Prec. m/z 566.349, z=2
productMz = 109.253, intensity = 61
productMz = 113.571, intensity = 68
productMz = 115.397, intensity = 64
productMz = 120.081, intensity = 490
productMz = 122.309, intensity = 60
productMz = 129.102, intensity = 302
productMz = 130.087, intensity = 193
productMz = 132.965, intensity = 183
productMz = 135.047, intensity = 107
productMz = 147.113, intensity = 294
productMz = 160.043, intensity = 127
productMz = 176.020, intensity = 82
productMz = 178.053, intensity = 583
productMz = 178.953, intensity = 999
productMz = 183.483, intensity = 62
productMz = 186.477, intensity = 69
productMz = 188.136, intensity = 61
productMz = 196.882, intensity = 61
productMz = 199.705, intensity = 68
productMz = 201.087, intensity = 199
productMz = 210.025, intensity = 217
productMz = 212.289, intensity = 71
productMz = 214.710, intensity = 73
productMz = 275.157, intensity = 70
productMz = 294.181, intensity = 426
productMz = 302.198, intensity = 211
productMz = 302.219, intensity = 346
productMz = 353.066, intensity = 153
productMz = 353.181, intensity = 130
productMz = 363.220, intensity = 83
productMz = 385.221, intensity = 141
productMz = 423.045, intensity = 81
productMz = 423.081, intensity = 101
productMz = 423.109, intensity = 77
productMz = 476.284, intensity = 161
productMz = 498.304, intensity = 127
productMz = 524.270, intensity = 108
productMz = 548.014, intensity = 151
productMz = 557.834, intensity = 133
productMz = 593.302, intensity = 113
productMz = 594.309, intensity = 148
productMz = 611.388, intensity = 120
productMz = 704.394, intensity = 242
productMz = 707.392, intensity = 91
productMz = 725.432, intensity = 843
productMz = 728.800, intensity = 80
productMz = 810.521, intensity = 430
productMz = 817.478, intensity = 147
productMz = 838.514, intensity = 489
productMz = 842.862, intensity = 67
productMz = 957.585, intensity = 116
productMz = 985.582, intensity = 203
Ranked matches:
1. RLDILNIFK (confident)
Modifications: none
Elemental formula: C53H90N14O13
Explained intensity: 44%
Protein's organism: Homo sapiens
Measured neutral mass: 1130.683 Da
Annotated peaks: {"imm. F": 120.081, "y1-H2O": 129.102, "y1-NH3": 130.087, "y1": 147.113, "y2": 294.181, "b6²⁺": 363.220, "b3": 385.221, "b4": 498.304, "precursor-NH3²⁺": 557.834, "b5": 611.388, "b6": 725.432, "a7": 810.521, "b7": 838.514, "y8-H2O": 957.585, "b8": 985.582}

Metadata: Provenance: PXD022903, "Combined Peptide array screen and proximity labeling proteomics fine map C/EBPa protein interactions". In terms of species, the sample is from Homo sapiens. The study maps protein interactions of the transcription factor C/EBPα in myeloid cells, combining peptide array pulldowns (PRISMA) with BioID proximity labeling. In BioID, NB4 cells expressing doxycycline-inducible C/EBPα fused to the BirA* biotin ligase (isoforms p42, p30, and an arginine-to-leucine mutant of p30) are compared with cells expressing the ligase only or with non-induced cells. For digestion, trypsin was used. Peptides were fragmented with HCD.